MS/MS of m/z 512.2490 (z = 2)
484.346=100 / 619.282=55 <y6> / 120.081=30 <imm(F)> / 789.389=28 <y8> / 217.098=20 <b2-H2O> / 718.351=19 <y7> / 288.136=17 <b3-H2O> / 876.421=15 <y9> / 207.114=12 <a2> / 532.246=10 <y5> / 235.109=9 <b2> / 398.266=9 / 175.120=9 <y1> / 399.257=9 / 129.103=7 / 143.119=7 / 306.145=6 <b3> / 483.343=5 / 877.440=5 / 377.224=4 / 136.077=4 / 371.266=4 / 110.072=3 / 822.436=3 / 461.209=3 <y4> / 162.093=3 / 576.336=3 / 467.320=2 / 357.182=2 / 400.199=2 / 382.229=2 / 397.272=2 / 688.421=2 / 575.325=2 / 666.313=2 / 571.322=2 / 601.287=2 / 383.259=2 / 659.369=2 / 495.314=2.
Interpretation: FSAVSANGDR
Confidence: 99%
Close rivals: nothing close
Modifications: none
Elemental formula: C42H66N14O16
Theoretical neutral mass: 1022.4781 Da
Precursor error: +5.2 ppm
Intensity explained: 55%
Source protein: Conserved protein (DEACI_0900, A0A8S0W217)
Position in protein: 366-375
Protein's organism: Acididesulfobacillus acetoxydans
Measured neutral mass: 1022.483 Da
Stretches of unproven order: N7-D9

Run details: The sample was taken from Acididesulfobacillus acetoxydans. Recorded for this sample: strain: DSM 29876; material: cells; medium: anoxic basal medium with glycerol and yeast extract; time: mid-exponential phase; treatment: nitrate as electron acceptor (20 mM nitrate). Proteolytic enzyme: trypsin. Spectra were recorded on Orbitrap Exploris 480 using HCD fragmentation.